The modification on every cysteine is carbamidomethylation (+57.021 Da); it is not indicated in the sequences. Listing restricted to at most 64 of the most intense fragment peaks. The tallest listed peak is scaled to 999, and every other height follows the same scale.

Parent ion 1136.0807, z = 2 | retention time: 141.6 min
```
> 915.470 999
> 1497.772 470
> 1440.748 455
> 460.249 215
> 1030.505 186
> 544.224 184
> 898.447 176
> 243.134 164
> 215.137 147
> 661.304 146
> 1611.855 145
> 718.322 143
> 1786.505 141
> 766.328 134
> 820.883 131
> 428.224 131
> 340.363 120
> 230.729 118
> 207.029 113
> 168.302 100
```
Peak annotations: y4+ 460.25 | y8+ 915.47 | y9+ +D 1030.51 | y13+ 1440.75 | y14+ +G 1497.77 | b2+ +EL 243.13 | b6+ 661.30 | y8-NH3+ 898.45 | b5-H2O+ 544.22 | a2+ 215.14
Ranked matches:
1) ELMMGVLGPLSIDPNMLNAQK - very likely, 90%
Formula: C98H167N25O30S3
Calculated monoisotopic mass: 2270.1473 Da
Precursor error: -0.2 ppm
Matched intensity: 71%
Cleavages seen: 7 of 20
Order not shown by the fragments: E1-L2, M3-V6, P9-I12, P14-L17, N18-K21

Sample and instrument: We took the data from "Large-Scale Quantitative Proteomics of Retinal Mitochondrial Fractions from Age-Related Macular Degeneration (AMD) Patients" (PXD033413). Material from Homo sapiens was analysed. Conditions of this sample: material: retinal pigment epithelium, organelle-enriched fraction; clinical group: no AMD (Minnesota Grading System stage 1). Proteins were subjected to digestion with trypsin. The mass spectrometer used for acquisition was Orbitrap Fusion Lumos.